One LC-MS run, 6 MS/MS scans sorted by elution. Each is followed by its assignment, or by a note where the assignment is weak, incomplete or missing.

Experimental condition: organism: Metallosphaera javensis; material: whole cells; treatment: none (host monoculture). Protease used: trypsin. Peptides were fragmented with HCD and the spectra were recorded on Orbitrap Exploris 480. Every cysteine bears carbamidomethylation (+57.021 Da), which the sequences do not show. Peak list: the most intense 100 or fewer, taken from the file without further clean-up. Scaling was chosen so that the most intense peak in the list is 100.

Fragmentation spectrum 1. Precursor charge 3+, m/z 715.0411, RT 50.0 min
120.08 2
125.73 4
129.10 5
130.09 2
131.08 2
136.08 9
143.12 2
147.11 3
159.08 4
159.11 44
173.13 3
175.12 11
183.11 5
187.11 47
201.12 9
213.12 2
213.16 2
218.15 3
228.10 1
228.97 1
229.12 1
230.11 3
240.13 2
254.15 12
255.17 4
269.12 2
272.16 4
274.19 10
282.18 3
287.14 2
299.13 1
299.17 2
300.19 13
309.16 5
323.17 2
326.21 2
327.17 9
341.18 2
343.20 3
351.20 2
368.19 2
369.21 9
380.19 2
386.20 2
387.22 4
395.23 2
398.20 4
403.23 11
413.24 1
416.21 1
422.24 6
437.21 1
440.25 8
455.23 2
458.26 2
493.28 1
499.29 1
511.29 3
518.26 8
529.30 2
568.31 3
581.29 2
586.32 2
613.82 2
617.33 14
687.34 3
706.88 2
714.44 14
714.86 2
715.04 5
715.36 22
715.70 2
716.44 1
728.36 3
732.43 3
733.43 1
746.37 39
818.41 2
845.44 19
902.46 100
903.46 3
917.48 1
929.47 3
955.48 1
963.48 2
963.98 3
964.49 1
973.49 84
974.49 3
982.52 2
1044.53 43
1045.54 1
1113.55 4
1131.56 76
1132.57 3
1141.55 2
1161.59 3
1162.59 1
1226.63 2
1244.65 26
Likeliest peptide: unidentified

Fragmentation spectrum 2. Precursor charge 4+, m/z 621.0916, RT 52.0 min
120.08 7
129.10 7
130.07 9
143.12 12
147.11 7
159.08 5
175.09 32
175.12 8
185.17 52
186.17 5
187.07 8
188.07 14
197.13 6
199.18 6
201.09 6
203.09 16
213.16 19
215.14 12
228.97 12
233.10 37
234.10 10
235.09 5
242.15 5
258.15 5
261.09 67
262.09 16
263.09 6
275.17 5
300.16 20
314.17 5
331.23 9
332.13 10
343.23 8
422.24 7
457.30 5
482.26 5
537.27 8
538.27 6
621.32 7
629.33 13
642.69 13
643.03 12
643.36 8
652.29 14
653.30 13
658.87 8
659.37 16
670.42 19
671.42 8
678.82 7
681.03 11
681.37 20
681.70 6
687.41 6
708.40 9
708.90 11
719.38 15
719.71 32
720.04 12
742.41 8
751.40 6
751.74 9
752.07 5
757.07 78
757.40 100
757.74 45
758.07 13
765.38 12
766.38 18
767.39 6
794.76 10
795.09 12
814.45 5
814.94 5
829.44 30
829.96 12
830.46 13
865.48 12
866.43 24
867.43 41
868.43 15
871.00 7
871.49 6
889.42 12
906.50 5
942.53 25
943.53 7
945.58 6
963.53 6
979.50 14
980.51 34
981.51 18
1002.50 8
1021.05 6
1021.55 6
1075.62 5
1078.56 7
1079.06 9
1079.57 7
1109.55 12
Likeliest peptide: VILDDNALYRHEELLK(+14.02)ELQR [fairly high, 85%]
Explained intensity: 38%; Bonds covered: 11 of 19
Labelled peaks: 757.40 [y18+++ M+1] | 757.07 [y18+++] | 185.17 [a2+] | 757.74 [y18+++ M+2] | 719.71 [y17+++ M+1] | 681.37 [y16+++ M+1] | 213.16 [b2+] | 719.38 [y17+++] | 758.07 [y18+++ M+3] | 642.69 [y15+++] | 720.04 [y17+++ M+2] | 643.03 [y15+++ M+1] | 681.03 [y16+++] | 794.76 [y19+++] | 1079.06 [y17++ M+1] | 643.36 [y15+++ M+2] | 175.12 [y1+] | 1078.56 [y17++] | 871.00 [y13++] | 1079.57 [y17++ M+2] | 871.49 [y13++ M+1] | 681.70 [y16+++ M+2] | 963.53 [y15++] | 1021.05 [y16++] | 687.41 [y5+] | 1021.55 [y16++ M+1] | 186.17 [a2+ M+1] | 814.45 [y12++] | 906.50 [y14++] | 457.30 [y7++] | 814.94 [y12++ M+1]

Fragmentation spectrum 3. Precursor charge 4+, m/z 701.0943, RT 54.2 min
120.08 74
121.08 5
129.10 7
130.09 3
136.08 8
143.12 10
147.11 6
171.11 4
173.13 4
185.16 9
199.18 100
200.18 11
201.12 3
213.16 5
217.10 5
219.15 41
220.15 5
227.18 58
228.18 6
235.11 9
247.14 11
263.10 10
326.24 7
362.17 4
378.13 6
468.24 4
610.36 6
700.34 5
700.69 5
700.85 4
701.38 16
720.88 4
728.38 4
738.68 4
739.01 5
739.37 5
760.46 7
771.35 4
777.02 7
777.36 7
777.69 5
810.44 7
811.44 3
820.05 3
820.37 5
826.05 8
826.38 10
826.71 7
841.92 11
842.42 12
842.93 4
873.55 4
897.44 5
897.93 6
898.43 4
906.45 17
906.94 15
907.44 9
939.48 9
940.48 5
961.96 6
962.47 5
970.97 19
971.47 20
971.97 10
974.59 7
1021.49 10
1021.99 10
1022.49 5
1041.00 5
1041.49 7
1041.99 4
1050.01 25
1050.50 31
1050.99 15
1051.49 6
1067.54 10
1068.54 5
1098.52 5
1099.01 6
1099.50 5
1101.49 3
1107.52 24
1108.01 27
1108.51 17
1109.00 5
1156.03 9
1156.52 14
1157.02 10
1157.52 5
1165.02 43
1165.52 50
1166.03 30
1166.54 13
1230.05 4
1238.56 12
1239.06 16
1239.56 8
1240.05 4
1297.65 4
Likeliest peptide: LIIFDDGTEENEKMVQEAEK(+14.02)YGTK [low, 40%]
Labelled peaks: 199.18 [a2+] | 120.08 [imm(F)] | 227.18 [b2+] | 200.18 [a2+ M+1] | 1067.54 [y9+] | 939.48 [y8+] | 136.08 [imm(Y)] | 810.44 [y7+] | 129.10 [y1-H2O+] | 228.18 [b2+ M+1] | 610.36 [y5+] | 378.13 [FDD internal] | 147.11 [y1+] | 1068.54 [y9+ M+1] | 121.08 [imm(F) M+1] | 940.48 [y8+ M+1] | 1297.65 [y11+] | 468.24 [y4+] | 811.44 [y7+ M+1] | 130.09 [y1-NH3+]

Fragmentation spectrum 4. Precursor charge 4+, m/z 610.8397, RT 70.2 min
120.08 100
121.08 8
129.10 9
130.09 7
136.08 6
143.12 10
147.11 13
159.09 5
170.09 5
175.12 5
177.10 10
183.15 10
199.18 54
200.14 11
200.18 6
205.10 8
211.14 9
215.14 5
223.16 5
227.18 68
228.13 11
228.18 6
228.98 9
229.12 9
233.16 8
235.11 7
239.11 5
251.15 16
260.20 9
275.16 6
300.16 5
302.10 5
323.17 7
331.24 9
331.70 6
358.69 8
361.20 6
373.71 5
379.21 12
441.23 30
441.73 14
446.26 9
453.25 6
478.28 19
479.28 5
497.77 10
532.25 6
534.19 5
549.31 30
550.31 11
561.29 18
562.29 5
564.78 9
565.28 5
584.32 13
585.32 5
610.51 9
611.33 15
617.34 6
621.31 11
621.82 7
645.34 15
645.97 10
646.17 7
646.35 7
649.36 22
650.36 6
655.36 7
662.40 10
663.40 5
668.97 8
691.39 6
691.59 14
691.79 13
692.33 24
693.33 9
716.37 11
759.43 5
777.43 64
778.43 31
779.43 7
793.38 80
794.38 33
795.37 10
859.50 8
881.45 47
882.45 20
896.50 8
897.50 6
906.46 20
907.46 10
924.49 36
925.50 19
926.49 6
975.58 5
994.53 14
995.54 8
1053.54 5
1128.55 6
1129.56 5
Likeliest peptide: THTLPVPLLNILN(+0.98)GGLHAGNM(+15.99)LK [medium, 75%]
Labelled peaks: 649.36 [b6+] | 994.53 [y19++] | 147.11 [y1+] | 621.31 [y12++] | 564.78 [y11++] | 129.10 [y1-H2O+] | 260.20 [y2+] | 896.50 [b17++] | 859.50 [b8+] | 130.09 [y1-NH3+] | 621.82 [y12++ M+1] | 453.25 [b4+] | 650.36 [b6+ M+1] | 1128.55 [y11+] | 565.28 [y11++ M+1] | 373.71 [b7++] | 239.11 [b2+] | 1129.56 [y11+ M+1]

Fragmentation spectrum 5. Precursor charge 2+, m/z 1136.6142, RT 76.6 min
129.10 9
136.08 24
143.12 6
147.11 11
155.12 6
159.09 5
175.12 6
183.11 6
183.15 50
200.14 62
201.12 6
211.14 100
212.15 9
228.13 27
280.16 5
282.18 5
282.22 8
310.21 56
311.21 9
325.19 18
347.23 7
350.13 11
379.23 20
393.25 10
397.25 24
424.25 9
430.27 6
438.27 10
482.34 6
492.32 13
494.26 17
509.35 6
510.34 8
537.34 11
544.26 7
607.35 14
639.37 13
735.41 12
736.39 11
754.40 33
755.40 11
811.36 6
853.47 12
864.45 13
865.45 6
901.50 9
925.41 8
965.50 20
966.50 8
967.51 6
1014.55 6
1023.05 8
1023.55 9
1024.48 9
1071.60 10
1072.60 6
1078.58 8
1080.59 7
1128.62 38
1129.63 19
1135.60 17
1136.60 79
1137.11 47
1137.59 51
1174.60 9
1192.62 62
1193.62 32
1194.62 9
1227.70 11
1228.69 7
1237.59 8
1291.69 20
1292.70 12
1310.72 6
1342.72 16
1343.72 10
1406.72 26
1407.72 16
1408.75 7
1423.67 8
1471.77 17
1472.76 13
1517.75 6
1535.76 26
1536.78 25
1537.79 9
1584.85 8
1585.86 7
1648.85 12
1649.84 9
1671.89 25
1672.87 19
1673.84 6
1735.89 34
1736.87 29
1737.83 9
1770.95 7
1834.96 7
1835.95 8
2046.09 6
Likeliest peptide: no confident match

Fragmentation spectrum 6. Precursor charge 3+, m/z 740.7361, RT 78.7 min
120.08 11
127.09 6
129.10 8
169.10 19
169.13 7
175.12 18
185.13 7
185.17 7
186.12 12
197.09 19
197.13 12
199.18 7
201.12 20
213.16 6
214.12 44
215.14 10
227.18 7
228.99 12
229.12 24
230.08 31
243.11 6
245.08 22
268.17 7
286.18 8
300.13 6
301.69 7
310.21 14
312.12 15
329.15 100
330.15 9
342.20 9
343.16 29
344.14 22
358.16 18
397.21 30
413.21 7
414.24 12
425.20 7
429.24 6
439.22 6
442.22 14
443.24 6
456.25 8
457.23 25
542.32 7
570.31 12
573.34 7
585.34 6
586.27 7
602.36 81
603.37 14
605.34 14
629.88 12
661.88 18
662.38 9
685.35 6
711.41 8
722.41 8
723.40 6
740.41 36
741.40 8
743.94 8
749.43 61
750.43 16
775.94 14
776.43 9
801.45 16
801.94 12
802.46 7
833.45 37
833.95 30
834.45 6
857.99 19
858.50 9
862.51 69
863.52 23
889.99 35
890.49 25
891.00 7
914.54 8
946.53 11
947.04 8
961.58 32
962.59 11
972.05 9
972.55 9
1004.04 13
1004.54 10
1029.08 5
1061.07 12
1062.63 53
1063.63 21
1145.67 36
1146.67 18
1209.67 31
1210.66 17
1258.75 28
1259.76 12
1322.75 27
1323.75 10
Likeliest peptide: VNDLLDEVIM(+15.99)TVLFPSTK(+14.02)R [fairly high, 85%]
Explained intensity: 82%; Bonds covered: 15 of 18
Labelled peaks: 329.15 [b3+] | 602.36 [y5+] | 862.51 [y7+] | 749.43 [y6+] | 1062.63 [y9+] | 214.12 [b2+] | 833.45 [y14++] | 1145.67 [y10-CH4SO+] | 889.99 [y15++] | 961.58 [y8+] | 1209.67 [y10+] | 230.08 [ND internal] | 833.95 [y14++ M+1] | 343.16 [NDL internal] | 1258.75 [y11-CH4SO+] | 1322.75 [y11+] | 890.49 [y15++ M+1] | 457.23 [DLLD internal] | 229.12 [DL internal] | 863.52 [y7+ M+1] | 245.08 [DE internal] | 344.14 [DEV internal] | 1063.63 [y9+ M+1] | 201.12 [TV internal] | 197.09 [b2-NH3+] | 857.99 [y15-CH4SO++] | 1146.67 [y10-CH4SO+ M+1] | 661.88 [y11++] | 175.12 [y1+] | 358.16 [LDE internal] | 1210.66 [y10+ M+1] | 750.43 [y6+ M+1] | 801.45 [y14-CH4SO++] | 312.12 [b3-NH3+] | 603.37 [y5+ M+1] | 605.34 [y10++] | 775.94 [y13++] | 1004.04 [y17++] | 801.94 [y14-CH4SO++ M+1] | 186.12 [a2+] | 1259.76 [y11-CH4SO+ M+1] | 1061.07 [y18++] | 629.88 [y11-CH4SO++] | 946.53 [y16++] | 962.59 [y8+ M+1] | 120.08 [imm(F)] | 1323.75 [y11+ M+1] | 1004.54 [y17++ M+1] | 662.38 [y11++ M+1] | 858.50 [y15-CH4SO++ M+1] | 342.20 [DLL internal] | 776.43 [y13++ M+1] | 972.55 [y17-CH4SO++ M+1] | 330.15 [b3+ M+1] | 972.05 [y17-CH4SO++] | 743.94 [y13-CH4SO++] | 947.04 [y16++ M+1] | 914.54 [y16-CH4SO++] | 711.41 [y12++] | 456.25 [NDLL internal] | 301.69 [y5++] | 425.20 [b4-NH3+] | 185.17 [VI-CO internal] | 199.18 [LL-CO internal] | 573.34 [y10-CH4SO++] | 227.18 [LL internal] | 891.00 [y15++ M+2] | 213.16 [VI internal] | 585.34 [y5-NH3+] | 834.45 [y14++ M+2]